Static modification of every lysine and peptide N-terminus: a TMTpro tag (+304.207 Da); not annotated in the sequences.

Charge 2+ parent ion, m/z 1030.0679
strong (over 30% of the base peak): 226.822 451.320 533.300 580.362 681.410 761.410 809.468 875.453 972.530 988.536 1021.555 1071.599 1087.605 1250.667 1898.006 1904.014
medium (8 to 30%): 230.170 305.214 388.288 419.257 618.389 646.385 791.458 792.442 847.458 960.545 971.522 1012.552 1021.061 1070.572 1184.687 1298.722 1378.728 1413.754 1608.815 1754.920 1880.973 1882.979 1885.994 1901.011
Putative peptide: NNLDNLVYQTEK
How sure: 0.99
Chemical formula: C78[13C]14H149N19[15N]4O29
Monoisotopic mass: 2058.1243 Da
Explained intensity: 81%
Bonds covered: 11 of 11
From protein: Chaperone protein DnaK (dnaK, Q6MNF8)
Protein positions: 529-540
Species: Bdellovibrio bacteriovorus
Observed mass: 2058.121 Da
Labelled peaks:
988.536  b6
972.530  y5
1087.605  b7
761.410  b4
451.320  y1
875.453  b5
681.410  y3
1021.555  precursor-NH3++
1071.599  y6
809.468  y4
580.362  y2
533.300  b2
1250.667  b8
646.385  b3
1298.722  y8
1021.061  precursor-H2O++
960.545  a6
305.214  cleaved tag
419.257  b1
1378.728  b9
1070.572  b7-NH3
618.389  a3
1413.754  y9
1184.687  y7
792.442  y4-NH3
791.458  y4-H2O
1608.815  b11
847.458  a5

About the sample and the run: The material is from Bdellovibrio bacteriovorus HD100. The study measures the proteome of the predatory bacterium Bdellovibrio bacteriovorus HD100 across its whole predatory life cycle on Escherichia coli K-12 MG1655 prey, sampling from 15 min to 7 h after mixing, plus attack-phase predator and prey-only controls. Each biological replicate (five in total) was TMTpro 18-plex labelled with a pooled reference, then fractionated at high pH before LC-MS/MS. Sample conditions: strain: HD100 and K-12 MG1655; material: cell pellet; genotype: wild type; medium: Ca/HEPES buffer. Protease for the digest: trypsin. The experiment used Orbitrap Fusion Lumos as its mass spectrometer.